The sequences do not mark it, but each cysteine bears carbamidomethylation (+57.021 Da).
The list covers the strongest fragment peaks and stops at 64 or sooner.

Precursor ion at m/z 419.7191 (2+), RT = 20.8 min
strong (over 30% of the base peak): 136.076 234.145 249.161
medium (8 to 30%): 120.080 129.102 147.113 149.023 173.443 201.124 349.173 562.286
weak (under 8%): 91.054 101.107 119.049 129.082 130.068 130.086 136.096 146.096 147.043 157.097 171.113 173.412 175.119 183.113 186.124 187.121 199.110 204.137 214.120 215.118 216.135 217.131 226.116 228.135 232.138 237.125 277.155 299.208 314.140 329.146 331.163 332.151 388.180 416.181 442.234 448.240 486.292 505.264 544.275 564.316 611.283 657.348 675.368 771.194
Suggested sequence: YLGGVN(deam)SK
Confidence in the match: near certain
Molecular formula: C37H59N9O13 | Theoretical neutral mass: 837.4232 Da | Error: +0.5 ppm | Bond coverage: 7 of 7 | Source protein: Enolase (eno, Q8RI55) | Residues: 133-140
Peaks accounted for: 101.107 immonium K, 129.102 y1-H2O, 130.086 y1-NH3, 136.076 immonium Y, 147.113 y1, 157.097 GV internal, 171.113 LG internal, 214.120 GGV internal, 216.135 y2-H2O, 228.135 LGG internal, 234.145 y2, 249.161 a2, 277.155 b2, 329.146 GGVN(deam) internal, 331.163 y3-H2O, 349.173 y3, 448.240 y4, 505.264 y5, 544.275 y6-H2O, 562.286 y6, 675.368 y7

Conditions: Sample species: Fusobacterium nucleatum subsp. nucleatum ATCC 23726. Recorded for this sample: strain: ATCC 23726. enzyme=trypsin. MS instrument: Orbitrap Fusion | fragmentation: HCD.